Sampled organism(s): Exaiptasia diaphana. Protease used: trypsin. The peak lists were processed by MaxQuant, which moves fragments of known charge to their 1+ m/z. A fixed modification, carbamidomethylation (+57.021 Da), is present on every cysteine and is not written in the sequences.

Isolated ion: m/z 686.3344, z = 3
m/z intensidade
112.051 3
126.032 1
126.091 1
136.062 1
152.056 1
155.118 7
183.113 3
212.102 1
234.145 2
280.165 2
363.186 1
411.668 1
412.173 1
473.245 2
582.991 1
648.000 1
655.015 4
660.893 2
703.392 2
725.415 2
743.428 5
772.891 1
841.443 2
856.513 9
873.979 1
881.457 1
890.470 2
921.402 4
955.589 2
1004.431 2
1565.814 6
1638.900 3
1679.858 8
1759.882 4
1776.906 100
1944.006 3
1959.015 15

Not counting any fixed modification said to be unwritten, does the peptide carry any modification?
Yes, the peptide has phosphorylation on S1.

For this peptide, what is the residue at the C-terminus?
Lysine, K.

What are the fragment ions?
y2 +SK 234.145; y3 +E 363.186; y7 743.428; y8 +L 856.513; y9 +V 955.589; y13++ 703.392; y14 +C 1565.814; y15 +N 1679.858; y16 +P 1776.906; y7-H2O 725.415; y16-NH3 1759.882; b2-H3PO4 183.113; b3-H3PO4 280.165; b9-H3PO4 1004.431; int PN 212.102

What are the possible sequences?
S[+79.9663]LPNCGQQHVLGPLIESK (near certain)

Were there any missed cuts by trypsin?
No missed cleavages.

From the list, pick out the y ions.
y2, y3, y7, y8, y9, y13, y14, y15 and y16.